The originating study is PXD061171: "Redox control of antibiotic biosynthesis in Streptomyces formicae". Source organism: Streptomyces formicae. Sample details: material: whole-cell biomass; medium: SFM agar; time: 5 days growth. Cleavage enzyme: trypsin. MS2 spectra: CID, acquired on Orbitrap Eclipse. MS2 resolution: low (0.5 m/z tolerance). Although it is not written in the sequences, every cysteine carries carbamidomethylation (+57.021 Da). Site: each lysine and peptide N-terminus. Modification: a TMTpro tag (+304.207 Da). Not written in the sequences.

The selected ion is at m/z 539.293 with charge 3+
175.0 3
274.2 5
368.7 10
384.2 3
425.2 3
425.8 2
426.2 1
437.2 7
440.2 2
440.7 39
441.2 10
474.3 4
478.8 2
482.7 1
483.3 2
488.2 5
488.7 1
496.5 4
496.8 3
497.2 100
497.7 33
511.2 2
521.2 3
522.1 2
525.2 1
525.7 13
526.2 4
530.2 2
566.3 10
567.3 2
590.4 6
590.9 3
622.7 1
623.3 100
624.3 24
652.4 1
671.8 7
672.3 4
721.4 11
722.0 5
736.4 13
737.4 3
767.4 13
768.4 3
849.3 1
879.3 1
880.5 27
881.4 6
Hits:
1. EAFDLLGEYVR 0.99
Modifications: only the fixed ones; Share of listed intensity explained: 80%; Protein: Xylose isomerase (xylA, A0A291Q1V4); Taxon: Streptomyces formicae; Observed mass: 1614.857 Da
Peak labels:
m/z 175.0: y1
m/z 274.2: y2
m/z 368.7: y6^2
m/z 425.2: y7^2
m/z 437.2: y3
m/z 440.7: b5^2
m/z 497.2: b6^2
m/z 525.7: b7^2
m/z 566.3: y4
m/z 567.3: y4 13C
m/z 590.4: b8^2
m/z 623.3: y5
m/z 624.3: y5 13C
m/z 671.8: b9^2
m/z 721.4: b10^2
m/z 736.4: y6
m/z 737.4: y6 13C
m/z 767.4: b4
m/z 768.4: b4 13C
m/z 880.5: b5
m/z 881.4: b5 13C